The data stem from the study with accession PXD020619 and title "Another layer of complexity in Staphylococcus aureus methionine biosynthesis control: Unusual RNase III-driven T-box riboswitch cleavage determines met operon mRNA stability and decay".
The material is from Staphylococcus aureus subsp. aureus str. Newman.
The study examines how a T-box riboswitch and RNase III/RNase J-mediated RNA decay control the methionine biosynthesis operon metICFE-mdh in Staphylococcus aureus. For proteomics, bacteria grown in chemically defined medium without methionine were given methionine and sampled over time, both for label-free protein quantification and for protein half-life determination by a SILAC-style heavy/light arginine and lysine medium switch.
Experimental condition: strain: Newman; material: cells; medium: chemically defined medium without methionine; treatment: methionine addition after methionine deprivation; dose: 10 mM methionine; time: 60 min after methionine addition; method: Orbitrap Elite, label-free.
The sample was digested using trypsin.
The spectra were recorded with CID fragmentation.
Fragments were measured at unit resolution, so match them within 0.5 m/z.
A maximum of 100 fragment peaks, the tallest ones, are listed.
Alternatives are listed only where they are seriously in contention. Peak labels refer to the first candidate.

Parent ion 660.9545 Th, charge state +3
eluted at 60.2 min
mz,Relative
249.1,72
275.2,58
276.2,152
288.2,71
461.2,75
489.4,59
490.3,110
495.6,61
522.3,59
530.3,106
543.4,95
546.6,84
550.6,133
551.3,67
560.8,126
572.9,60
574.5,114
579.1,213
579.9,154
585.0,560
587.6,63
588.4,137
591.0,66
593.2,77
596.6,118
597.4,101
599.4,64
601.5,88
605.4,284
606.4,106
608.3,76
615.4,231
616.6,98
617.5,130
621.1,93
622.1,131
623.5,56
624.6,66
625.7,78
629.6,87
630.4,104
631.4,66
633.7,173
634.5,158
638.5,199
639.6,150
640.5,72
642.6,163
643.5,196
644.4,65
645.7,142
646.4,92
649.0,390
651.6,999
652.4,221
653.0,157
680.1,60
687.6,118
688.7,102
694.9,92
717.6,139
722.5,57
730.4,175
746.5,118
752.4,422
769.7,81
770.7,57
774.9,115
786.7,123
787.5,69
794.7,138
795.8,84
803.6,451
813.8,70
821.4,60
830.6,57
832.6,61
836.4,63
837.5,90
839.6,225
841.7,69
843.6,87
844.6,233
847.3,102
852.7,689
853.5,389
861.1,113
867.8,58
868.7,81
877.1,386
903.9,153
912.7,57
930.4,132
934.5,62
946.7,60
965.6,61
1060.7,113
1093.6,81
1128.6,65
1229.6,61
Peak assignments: 276.2 -> y2+ | 490.3 -> y4+ | 605.4 -> y5+ | 752.4 -> y6+ | 572.9 -> y9++ | 630.4 -> y10++ | 694.9 -> y11++ | 730.4 -> y12++ | 803.6 -> y13++ | 839.6 -> y14++ | 522.3 -> b5+ | 593.2 -> b6+ | 837.5 -> b8+ | 965.6 -> b9+ | 1128.6 -> b10+ | 1229.6 -> b11+ | 615.4 -> b11++ | 746.5 -> b13++ | 588.4 -> y5-NH3+ | 844.6 -> b15-H2O++ | 903.9 -> y15++ or b16++ | 606.4 -> y5+ isotope
Sequence: SSEAM[+15.9949]AEDKYTFDVDTR
How sure: very strong, 99%
Chemical formula: C82H125N21O34S
Calculated mass: 1979.8419 Da
Mass error: -0.1 ppm
Intensity explained: 25%
Cleavages seen: 12 of 16
Source protein: Large ribosomal subunit protein uL23 (rplW, A6QJ90)
Protein positions: 16-32
Observed mass: 1979.842 Da
Order not fixed by the main ion series: S1-E3, V14-D15, T16-R17